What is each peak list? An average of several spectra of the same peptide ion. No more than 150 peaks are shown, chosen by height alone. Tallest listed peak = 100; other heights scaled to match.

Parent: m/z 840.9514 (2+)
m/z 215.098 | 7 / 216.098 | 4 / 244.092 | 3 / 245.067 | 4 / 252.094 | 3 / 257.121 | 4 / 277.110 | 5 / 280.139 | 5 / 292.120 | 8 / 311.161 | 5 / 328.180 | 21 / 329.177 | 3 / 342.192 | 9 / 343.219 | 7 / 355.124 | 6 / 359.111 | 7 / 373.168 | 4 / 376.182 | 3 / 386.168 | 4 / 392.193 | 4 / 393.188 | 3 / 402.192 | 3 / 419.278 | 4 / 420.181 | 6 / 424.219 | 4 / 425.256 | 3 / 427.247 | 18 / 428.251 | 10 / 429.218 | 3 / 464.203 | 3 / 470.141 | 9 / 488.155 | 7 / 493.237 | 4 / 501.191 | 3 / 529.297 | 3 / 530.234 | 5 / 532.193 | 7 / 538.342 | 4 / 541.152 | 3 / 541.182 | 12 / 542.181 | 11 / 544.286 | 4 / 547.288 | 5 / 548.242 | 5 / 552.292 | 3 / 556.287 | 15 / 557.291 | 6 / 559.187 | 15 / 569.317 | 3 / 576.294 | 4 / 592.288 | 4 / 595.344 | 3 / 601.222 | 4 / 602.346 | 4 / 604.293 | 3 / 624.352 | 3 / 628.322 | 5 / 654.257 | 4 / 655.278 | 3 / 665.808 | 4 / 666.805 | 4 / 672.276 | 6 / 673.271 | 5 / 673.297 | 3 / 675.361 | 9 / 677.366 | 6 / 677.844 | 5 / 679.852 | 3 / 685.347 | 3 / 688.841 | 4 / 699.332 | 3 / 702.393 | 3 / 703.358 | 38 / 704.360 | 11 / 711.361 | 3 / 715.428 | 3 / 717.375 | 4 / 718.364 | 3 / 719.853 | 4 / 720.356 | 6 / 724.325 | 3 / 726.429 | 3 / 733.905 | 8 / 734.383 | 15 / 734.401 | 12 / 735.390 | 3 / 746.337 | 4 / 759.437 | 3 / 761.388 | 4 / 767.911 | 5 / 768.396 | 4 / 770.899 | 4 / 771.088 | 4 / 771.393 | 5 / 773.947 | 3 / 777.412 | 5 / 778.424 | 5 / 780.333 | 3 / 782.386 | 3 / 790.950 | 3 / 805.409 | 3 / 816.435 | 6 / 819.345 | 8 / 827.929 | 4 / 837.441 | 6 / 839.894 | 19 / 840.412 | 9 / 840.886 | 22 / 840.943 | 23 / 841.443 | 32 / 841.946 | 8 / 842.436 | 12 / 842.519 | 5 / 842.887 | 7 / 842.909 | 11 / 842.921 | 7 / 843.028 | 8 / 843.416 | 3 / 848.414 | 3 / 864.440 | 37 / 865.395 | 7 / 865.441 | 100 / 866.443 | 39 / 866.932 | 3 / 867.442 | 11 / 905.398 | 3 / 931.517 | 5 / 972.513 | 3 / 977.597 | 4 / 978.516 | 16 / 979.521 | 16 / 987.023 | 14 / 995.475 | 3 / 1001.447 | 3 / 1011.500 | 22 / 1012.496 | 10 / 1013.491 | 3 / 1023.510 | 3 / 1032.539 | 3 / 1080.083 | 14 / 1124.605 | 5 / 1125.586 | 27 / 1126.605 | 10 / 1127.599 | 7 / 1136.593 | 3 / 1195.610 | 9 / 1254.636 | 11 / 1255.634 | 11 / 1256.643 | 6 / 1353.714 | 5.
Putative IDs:
#1 DVLVEFLPDDLHIR, near certain
Modified residues: none
Formula: C77H121N19O23
Bonds covered: 9 of 13
Residues whose order the peaks leave open: D1-V2, H12-R14
Peaks accounted for: {"865.441": "y7", "866.443": "y7 isotope", "703.358": "b6", "841.443": "precursor^2 isotope", "1125.586": "y9", "840.943": "precursor^2", "328.180": "b3", "427.247": "b4", "978.516": "y8", "979.521": "y8 isotope", "556.287": "b5", "842.436": "precursor^2 3rd isotope", "734.401": "y12^2 isotope", "867.442": "y7 2nd isotope", "1255.634": "y10 isotope", "704.360": "b6 isotope", "1254.636": "y10", "1126.605": "y9 isotope", "428.251": "b4 isotope", "675.361": "a6", "342.192": "int(LVE)", "733.905": "y12^2", "841.946": "precursor^2 2nd isotope", "1127.599": "y9 2nd isotope", "215.098": "b2", "557.291": "b5 isotope", "816.435": "b7", "1256.643": "y10 2nd isotope", "677.366": "y11^2", "1353.714": "y11", "768.396": "y6", "538.342": "y4", "424.219": "y7-18^2", "376.182": "int(VEF)", "685.347": "b6-18", "848.414": "y7-17", "425.256": "y3"}

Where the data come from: Taxon: Zea mays. How were the ions fragmented? By CID.